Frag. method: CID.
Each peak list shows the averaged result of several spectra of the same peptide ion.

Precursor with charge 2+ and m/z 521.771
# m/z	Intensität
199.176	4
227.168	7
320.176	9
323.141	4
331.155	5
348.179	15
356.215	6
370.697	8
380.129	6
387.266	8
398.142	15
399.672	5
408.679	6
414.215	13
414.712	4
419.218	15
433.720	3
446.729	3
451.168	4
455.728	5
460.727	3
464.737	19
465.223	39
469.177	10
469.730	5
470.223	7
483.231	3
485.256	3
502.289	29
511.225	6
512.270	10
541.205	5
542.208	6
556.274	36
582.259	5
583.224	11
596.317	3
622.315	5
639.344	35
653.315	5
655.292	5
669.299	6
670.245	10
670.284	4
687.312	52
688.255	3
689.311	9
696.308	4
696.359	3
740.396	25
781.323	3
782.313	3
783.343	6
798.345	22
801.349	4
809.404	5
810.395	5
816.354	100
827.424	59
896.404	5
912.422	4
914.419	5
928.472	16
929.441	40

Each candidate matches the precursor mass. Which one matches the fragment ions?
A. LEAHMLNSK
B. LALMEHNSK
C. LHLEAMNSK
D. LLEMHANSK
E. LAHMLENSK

Option D: LLEMHANSK. b and y ions matched in the spectrum: 6 for A, 6 for B, 5 for C, 12 for D and 5 for E.

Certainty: 99%
Identified fragments: 199.18 (a2), 227.17 (b2), 323.14 (internal-HAN), 331.16 (y3-NH3), 348.18 (y3), 356.22 (b3), 380.13 (internal-EMH-H2O), 398.14 (internal-EMH), 399.67 (y7-H2O++), 408.68 (y7++), 419.22 (y4), 465.22 (y8++), 469.18 (internal-EMHA), 511.23 (internal-LEMH), 556.27 (y5), 669.30 (y6-H2O), 670.28 (y6-NH3), 687.31 (y6), 798.35 (y7-H2O), 809.40 (b7), 810.40 (b7 M+1), 816.35 (y7), 896.40 (b8), 912.42 (y8-NH3), 929.44 (y8)